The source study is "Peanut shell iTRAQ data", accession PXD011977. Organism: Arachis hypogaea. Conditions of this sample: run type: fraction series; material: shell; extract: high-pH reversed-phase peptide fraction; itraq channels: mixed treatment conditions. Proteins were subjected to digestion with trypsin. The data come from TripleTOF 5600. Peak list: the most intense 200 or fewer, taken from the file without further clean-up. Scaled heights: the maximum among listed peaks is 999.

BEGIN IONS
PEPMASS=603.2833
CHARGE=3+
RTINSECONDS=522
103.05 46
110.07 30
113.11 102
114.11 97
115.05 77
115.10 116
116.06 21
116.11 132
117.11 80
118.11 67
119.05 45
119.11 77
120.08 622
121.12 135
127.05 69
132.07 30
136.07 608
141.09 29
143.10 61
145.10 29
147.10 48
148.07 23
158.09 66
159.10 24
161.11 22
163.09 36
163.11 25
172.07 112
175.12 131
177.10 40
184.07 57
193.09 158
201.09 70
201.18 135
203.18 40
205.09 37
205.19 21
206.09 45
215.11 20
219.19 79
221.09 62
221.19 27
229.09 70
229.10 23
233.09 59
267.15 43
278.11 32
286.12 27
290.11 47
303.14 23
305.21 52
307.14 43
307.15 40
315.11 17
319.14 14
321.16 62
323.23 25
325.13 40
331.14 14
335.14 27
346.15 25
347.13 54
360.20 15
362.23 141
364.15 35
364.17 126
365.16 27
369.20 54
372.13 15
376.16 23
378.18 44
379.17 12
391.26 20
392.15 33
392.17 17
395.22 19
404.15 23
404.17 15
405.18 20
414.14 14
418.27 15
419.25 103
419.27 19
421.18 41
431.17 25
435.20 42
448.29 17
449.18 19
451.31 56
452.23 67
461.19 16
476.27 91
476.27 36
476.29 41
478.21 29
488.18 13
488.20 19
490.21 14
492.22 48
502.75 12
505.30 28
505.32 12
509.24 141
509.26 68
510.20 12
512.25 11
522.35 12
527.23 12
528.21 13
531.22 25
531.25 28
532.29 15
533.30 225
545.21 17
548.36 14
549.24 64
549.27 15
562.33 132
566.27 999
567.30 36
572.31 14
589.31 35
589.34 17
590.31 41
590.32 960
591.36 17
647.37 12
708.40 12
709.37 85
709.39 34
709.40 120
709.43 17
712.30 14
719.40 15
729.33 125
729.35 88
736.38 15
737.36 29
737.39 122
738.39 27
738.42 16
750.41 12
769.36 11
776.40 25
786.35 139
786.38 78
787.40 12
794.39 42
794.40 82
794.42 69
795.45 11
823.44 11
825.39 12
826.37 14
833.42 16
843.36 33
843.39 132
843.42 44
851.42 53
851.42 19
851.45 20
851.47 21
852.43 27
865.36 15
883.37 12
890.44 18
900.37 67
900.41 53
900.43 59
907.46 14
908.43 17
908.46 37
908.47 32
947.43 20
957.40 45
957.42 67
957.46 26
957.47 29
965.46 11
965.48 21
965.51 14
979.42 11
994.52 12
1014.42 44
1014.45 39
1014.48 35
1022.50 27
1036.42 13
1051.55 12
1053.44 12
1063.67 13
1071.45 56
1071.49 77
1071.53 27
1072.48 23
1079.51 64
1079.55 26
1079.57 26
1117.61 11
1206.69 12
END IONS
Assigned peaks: 113.11 = tag reporter; 114.11 = tag reporter; 115.10 = tag reporter; 116.11 = tag reporter; 117.11 = tag reporter; 118.11 = tag reporter; 119.11 = tag reporter; 121.12 = tag reporter; 158.09 = y1-NH3+; 172.07 = GGG internal; 175.12 = y1+; 177.10 = GF-CO internal; 205.09 = GF internal; 221.09 = GY internal; 278.11 = GGY internal; 319.14 = GGGF internal; 321.16 = y2-NH3+; 362.23 = b1+; 365.16 = y7++; 378.18 = y3-NH3+; 391.26 = a2+; 419.25 = b2+; 435.20 = y4-NH3+; 452.23 = y4+; 476.27 = b3+; 492.22 = y5-NH3+; 505.30 = a4+; 509.24 = y5+; 533.30 = b4+; 549.24 = y6-NH3+; 566.27 = y6+; 572.31 = b5-H2O+; 590.32 = b5+; 709.39 = a6+; 712.30 = y7-NH3+; 729.33 = y7+; 737.39 = b6+; 738.39 = b6+ isotope; 776.40 = b7-H2O+; 786.35 = y8+; 794.40 = b7+; 833.42 = b8-H2O+; 843.36 = y9+; 851.42 = b8+; 883.37 = y10-NH3+; 890.44 = b9-H2O+; 900.41 = y10+; 908.46 = b9+; 957.42 = y11+; 965.46 = b10+; 1014.45 = y12+; 1022.50 = b11+; 1071.45 = y13+; 1079.51 = b12+
Proposed sequence: (+304.21)-GGGGGFGGGGGGYGGGGYR, very strong
Mods: an iTRAQ 8-plex tag on the N-terminus
Calculated mass: 1806.8341 Da
Precursor mass error: -3.3 ppm
Cleavages seen: 16 of 18
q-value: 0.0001
Protein's organism: Arachis hypogaea